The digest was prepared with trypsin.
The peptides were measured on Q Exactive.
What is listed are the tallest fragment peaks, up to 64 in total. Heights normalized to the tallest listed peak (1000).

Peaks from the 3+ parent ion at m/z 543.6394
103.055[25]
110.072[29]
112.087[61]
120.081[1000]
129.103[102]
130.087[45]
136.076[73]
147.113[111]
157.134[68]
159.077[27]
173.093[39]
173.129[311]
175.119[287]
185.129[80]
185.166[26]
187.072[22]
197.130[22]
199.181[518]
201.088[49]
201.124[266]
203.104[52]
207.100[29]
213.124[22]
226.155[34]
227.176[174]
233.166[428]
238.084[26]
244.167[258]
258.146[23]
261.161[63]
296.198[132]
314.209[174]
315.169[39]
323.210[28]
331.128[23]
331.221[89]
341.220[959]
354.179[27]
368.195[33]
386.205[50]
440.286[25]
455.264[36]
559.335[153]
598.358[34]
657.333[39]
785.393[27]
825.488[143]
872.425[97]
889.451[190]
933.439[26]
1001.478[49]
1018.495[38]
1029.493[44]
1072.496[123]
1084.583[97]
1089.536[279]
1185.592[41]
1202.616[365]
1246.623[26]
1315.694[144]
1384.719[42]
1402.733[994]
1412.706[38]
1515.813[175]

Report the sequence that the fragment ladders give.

The precursor ion (m/z 543.6394, charge 3+) has a neutral mass of 1627.896 Da.

y-ion series, C-terminus onward, starting at 19.018 (water plus a proton):
y1 175.119: +156.101 = R
y2 331.221: +156.102 = R
y4 559.335: +228.114 = a gap that could be D + L/I, or E + V
y ion 889.451: +330.116 = an unread stretch
y ion 1018.495: +129.044 = E
y ion 1089.536: +71.041 = A
y ion 1202.616: +113.080 = L/I
y ion 1315.694: +113.078 = L/I
y ion 1402.733: +87.039 = S
y ion 1515.813: +113.080 = L/I
From the last y ion up to MH+: 113.09 = L/I

Reading the b ions from the N-terminus, with a proton (1.007) as the start:
b2 227.176: +226.169 = a gap consistent with L/I + L/I
b3 314.209: +87.033 = S

These steps get as far as LLSLLAE{330.116}{228.114}RR, leaving the gaps open. Read L as L or I.

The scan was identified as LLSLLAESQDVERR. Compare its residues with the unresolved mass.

330.116 Da is SQD, whose residues add up to 330.118.
228.114 Da is VE, whose residues add up to 228.111.
Its calculated mass is 1627.889 Da, and the precursor gives 1627.896.

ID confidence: 99%
Peak assignments:
| m/z | ion |
|---|---|
| 175.119 | y(1) |
| 331.221 | y(2) |
| 559.335 | y(4) |
| 889.451 | y(7) |
| 1018.495 | y(8) |
| 1089.536 | y(9) |
| 1202.616 | y(10) |
| 1315.694 | y(11) |
| 1402.733 | y(12) |
| 1515.813 | y(13) |
| 227.176 | b(2) |
| 314.209 | b(3) |
| 657.333 | y(5)-NH3 |
| 785.393 | y(6)-NH3 |
| 872.425 | y(7)-NH3 |
| 1072.496 | y(9)-NH3 |
| 1185.592 | y(10)-NH3 |
| 1384.719 | y(12)-H2O |
| 296.198 | b(3)-H2O |
| 199.181 | a(2) |
| 157.134 | int LA-CO |
| 173.093 | int AE-CO |
| 173.129 | int LS-CO |
| 185.129 | int LA |
| 201.088 | int AE |
| 201.124 | int LS |
| 331.128 | int SQD |
| 112.087 | Imm-R-NH3 |
Looks chimeric with: FLGGLSAVPPK (2+, m/z 543.32): y(1) 147.113, y(2) 244.167, b(2) 261.161, y(3) 341.220, y(4) 440.286, y(6) 598.358, y(9) 825.488